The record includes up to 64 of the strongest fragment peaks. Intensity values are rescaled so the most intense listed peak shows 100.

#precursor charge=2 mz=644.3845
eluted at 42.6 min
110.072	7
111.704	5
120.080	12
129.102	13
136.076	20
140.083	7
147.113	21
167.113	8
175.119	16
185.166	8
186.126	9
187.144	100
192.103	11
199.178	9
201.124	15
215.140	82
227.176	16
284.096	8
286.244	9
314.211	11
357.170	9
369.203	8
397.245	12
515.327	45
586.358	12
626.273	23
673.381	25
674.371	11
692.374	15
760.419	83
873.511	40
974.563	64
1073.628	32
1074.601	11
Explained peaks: 129.102 [y_1-H2O], 147.113 [y_1], 187.144 [a_2], 201.124 [int. VT], 215.140 [b_2], 314.211 [b_3], 397.245 [b_4-H2O], 515.327 [y_5], 586.358 [y_6], 673.381 [y_7], 760.419 [y_8], 873.511 [y_9], 974.563 [y_10], 1073.628 [y_11]
Candidates:
- TLVTLSSAPTAVK (0.99)
Modified residues: none; Chemical formula: C57H102N14O19; Theoretical neutral mass: 1286.7446 Da; Share of listed intensity explained: 71%; Cleavages seen: 8 of 12; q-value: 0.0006; Observed mass: 1286.754 Da; Order taken from the database: T1-L2, P9-V12

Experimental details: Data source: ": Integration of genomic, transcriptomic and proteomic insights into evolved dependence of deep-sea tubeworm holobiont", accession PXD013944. Metaproteomic profiling of the symbiont-bearing trophosome of a methane-seep tubeworm, integrated with symbiont genome and holobiont transcriptome data, to study host-symbiont interdependence. Trophosome tissue from three individuals served as replicates; there are no experimental treatment groups. Sample conditions: organism: Paraescarpia echinospica with endosymbiont; material: trophosome; setting: deep-sea cold seep. The sample was digested using trypsin. Acquisition instrument: LTQ Orbitrap.